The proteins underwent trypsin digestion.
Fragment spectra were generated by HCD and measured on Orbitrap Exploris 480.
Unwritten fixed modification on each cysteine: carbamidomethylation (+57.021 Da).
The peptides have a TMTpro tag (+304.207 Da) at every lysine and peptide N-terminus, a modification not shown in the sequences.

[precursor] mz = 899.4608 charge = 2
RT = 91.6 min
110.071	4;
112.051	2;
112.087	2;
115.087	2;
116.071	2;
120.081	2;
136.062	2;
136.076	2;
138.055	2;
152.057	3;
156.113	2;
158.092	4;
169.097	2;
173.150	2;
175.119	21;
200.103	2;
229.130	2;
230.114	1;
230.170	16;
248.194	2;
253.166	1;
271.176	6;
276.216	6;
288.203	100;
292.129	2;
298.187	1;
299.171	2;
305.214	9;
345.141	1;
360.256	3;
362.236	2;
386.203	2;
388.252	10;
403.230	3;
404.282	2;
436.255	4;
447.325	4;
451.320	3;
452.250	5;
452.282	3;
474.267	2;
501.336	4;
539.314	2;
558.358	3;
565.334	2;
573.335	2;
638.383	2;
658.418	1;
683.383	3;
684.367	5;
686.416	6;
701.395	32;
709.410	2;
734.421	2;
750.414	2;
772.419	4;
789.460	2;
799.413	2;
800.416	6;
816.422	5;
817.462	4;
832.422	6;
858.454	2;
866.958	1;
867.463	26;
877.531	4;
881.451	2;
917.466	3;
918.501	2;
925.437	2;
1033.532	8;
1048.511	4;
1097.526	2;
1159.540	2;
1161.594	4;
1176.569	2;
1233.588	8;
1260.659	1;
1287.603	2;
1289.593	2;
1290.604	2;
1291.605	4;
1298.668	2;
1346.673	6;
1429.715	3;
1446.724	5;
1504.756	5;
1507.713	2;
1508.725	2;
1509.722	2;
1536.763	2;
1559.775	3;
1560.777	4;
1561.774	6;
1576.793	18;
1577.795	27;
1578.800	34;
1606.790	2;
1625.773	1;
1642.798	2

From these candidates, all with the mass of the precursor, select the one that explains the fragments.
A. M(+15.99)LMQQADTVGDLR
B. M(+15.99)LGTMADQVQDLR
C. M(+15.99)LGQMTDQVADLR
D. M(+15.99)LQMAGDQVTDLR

Choice C, M(+15.99)LGQMTDQVADLR. Count of matched b and y ions: 7 for A, 8 for B, 17 for C and 7 for D.

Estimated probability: 99%
Annotated peaks:
y1 175.119
y2 288.203
y3 403.230
y4 474.267
y5 573.335
y6 701.395
y7 816.422
y8 917.466
y9 1048.511
y10 1176.569
y11 1233.588
y12 1346.673
b1 452.250
b2 565.334
b4 750.414
b5 881.451
b7 1097.526
y1-NH3 158.092
y2-NH3 271.176
y3-NH3 386.203
y6-H2O 683.383
y6-NH3 684.367
y10-NH3 1159.540
b2-CH4SO 501.336
b3-CH4SO 558.358
b4-CH4SO 686.416
b6-CH4SO 918.501
b7-CH4SO 1033.532
b8-CH4SO 1161.594
b9-CH4SO 1260.659
b11-CH4SO 1446.724
b12-NH3 1606.790
precursor-CH4SO++ 867.463
internal LGQ 299.171
internal TDQ 345.141
immonium R-NH3 112.087
whole tag 305.214